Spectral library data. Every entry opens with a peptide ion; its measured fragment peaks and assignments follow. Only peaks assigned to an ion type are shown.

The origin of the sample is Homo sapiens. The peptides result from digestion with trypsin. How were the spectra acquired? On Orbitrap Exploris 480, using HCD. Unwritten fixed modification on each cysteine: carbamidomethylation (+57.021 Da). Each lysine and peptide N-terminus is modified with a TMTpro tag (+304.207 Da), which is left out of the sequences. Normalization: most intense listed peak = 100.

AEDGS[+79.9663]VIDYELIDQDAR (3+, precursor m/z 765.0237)
m/z 136.076 intensité 58 "Y immonium"
m/z 158.092 intensité 6 "y1-NH3"
m/z 175.119 intensité 18 "y1"
m/z 229.118 intensité 8 "int(ID)"
m/z 246.156 intensité 64 "y2"
m/z 251.102 intensité 24 "int(DY-CO)"
m/z 265.119 intensité 6 "int(YE-CO)"
m/z 279.098 intensité 13 "int(DY)"
m/z 293.113 intensité 13 "int(YE)"
m/z 305.214 intensité 15 "tag ion"
m/z 361.183 intensité 7 "y3"
m/z 376.252 intensité 17 "b1"
m/z 408.140 intensité 9 "int(DYE)"
m/z 472.216 intensité 9 "y4-NH3"
m/z 489.242 intensité 41 "y4"
m/z 505.294 intensité 19 "b2"
m/z 521.225 intensité 6 "int(IDYE)"
m/z 604.268 intensité 58 "y5"
m/z 620.321 intensité 28 "b3"
m/z 677.342 intensité 14 "b4"
m/z 717.352 intensité 61 "y6"
m/z 746.364 intensité 100 "b5-H3PO4"
m/z 830.437 intensité 56 "y7"
m/z 845.432 intensité 100 "b6-H3PO4"
m/z 958.517 intensité 17 "b7-H3PO4"
m/z 959.479 intensité 27 "y8"
m/z 1073.543 intensité 40 "b8-H3PO4"
m/z 1122.541 intensité 25 "y9"
m/z 1171.518 intensité 13 "b8"
m/z 1237.569 intensité 43 "y10"
m/z 1350.649 intensité 6 "y11"
Match confidence: 99%